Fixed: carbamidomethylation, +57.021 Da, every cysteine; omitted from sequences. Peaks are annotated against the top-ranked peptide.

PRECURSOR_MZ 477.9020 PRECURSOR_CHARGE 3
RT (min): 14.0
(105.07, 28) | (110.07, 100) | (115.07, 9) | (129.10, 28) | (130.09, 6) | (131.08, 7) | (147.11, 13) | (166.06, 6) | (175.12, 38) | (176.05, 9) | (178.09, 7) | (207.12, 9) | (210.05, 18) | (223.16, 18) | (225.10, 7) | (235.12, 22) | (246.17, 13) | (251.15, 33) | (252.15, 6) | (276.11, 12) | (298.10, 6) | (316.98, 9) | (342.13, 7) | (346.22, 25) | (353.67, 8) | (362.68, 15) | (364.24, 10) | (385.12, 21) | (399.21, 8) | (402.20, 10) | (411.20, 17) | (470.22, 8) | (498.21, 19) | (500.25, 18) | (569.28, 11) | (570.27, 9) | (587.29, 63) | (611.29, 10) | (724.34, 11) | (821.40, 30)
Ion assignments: imm H at 110.07, y_5 at 587.29, y_1 at 175.12, HL internal at 251.15, y_7 at 821.40, PH internal at 235.12, b_3 at 385.12, b_4 at 498.21, y_4 at 500.25, HL-CO internal at 223.16, y_7++ at 411.20, y_6++ at 362.68, y_6 at 724.34, y_5-H2O at 569.28, y_7-H2O++ at 402.20, b_5 at 611.29, y_5-NH3 at 570.27, PH-CO internal at 207.12, y_6-H2O++ at 353.67, a_4 at 470.22, y_3 at 399.21, HS internal at 225.10, CH internal at 298.10
ID: SCHLIPHSTSHR
Match confidence: 99%
PTMs: only the fixed ones | Calculated monoisotopic mass: 1430.6837 Da | Explained intensity: 70% | Precursor neutral mass: 1430.684 Da | Order not shown by the fragments: S1-H3, S10-H11

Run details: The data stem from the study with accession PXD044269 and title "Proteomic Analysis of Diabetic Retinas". Organism of origin: Mus musculus. The sample: strain: C57BL/6J; material: retina; extract: global proteome (no glycan enrichment). The enzyme used for digestion was trypsin. MS/MS acquired on LTQ Orbitrap Velos.